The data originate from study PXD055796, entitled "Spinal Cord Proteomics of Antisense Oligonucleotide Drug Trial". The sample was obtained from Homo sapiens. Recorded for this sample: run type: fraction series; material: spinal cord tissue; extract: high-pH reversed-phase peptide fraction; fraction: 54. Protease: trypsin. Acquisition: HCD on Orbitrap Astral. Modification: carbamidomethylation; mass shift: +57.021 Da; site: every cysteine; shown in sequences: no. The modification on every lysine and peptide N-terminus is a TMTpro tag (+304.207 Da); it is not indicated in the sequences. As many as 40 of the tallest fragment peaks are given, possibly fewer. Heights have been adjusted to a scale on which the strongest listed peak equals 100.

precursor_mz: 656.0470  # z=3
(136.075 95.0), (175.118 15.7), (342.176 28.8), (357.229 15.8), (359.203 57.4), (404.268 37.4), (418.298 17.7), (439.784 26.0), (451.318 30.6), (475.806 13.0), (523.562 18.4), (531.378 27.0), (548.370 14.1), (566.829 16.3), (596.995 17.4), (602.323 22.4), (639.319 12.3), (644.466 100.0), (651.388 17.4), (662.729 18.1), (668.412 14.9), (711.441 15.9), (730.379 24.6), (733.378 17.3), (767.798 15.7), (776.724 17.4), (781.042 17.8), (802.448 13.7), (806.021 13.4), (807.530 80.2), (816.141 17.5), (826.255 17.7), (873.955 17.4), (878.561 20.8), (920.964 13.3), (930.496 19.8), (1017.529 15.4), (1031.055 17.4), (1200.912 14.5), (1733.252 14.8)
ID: LLIYAASSLQSGVPSR
Confidence in the match: 99%
Close rivals: none
Modified residues: only the fixed ones | Calculated monoisotopic mass: 1965.1220 Da | Mass error: -1.4 ppm | Cleavages seen: 11 of 15 | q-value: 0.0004 | Measured neutral mass: 1965.119 Da | Order not fixed by the main ion series: S8-L9, S11-V13, P14-S15
Explained peaks:
m/z 136.075: imm(Y)
m/z 175.118: y1
m/z 342.176: y3-NH3
m/z 359.203: y3
m/z 418.298: b1
m/z 531.378: b2
m/z 602.323: y6
m/z 644.466: b3
m/z 730.379: y7
m/z 807.530: b4
m/z 878.561: b5
m/z 930.496: y9
m/z 1017.529: y10